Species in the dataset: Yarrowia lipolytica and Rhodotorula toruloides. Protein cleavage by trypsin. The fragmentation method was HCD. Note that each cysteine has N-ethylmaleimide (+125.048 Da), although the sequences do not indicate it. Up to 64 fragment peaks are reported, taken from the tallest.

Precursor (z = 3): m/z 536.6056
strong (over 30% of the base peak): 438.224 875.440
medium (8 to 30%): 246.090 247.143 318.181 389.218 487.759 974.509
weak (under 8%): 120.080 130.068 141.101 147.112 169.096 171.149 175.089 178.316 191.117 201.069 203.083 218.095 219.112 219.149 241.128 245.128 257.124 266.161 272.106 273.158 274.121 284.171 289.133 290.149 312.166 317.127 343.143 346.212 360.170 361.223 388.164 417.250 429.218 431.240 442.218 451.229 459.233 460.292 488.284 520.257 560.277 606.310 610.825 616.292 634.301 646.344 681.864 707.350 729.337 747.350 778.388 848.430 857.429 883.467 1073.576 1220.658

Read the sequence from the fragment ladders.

Given a precursor m/z of 536.6056 and a charge of 3+, the neutral mass equals 1606.795 Da.

y series, reading in from the C-terminus, initial value water plus a proton (19.018):
y1 147.112: +128.094 = K
y2 284.171: +137.059 = H
y3 431.240: +147.069 = F
y4 560.277: +129.037 = E
y5 707.350: +147.073 = F
y6 778.388: +71.038 = A
y7 875.440: +97.052 = P
y8 974.509: +99.069 = V
y9 1073.576: +99.067 = V
From the final y ion to the whole peptide (MH+): 534.23 = an unresolved gap

b series, read from the N-terminus, starting from a proton (1.007):
b(n) 246.090: +245.083 = possibly M + N (order not shown)
b(n) 317.127: +71.037 = A
b(n) 388.164: +71.037 = A
b(n) 634.301: +246.137 = possibly F + V (order not shown)

Joining the ladders at b 388.164 and y 1073.576: 147.07 = F

The steps fix [gap 245.083]AAFVVPAFEFHK, where a mass stands for residues that they leave open.

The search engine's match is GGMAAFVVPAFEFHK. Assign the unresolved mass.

- GGM: calculated 245.083, observed 245.083
Whole peptide: calculated 1606.797 Da, measured 1606.795.

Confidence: 0.99
Peak identities: y1 at 147.112, y2 at 284.171, y3 at 431.240, y4 at 560.277, y5 at 707.350, y6 at 778.388, y7 at 875.440, y7^2 at 438.224, y8 at 974.509, y8^2 at 487.759, y9 at 1073.576, y10^2 at 610.825, y11^2 at 646.344, y12^2 at 681.864, b3 at 246.090, b4 at 317.127, b5 at 388.164, b7 at 634.301, y2-H2O at 266.161, y7-H2O at 857.429, y7-H2O^2 at 429.218, b7-H2O at 616.292, a3 at 218.095, a4 at 289.133, a5 at 360.170, a7 at 606.310, int PA-CO at 141.101, int PA at 169.096, int MA-CO at 175.089, int AF-CO at 191.117, int MA at 203.083, int AF at 219.112, int FV-CO at 219.149, int FV at 247.143, int MAA at 274.121, int AAF at 290.149, int AFV at 318.181, int FVV at 346.212, int AAFV at 389.218, int AFVV at 417.250, int PAFEFH at 729.337, imm F at 120.080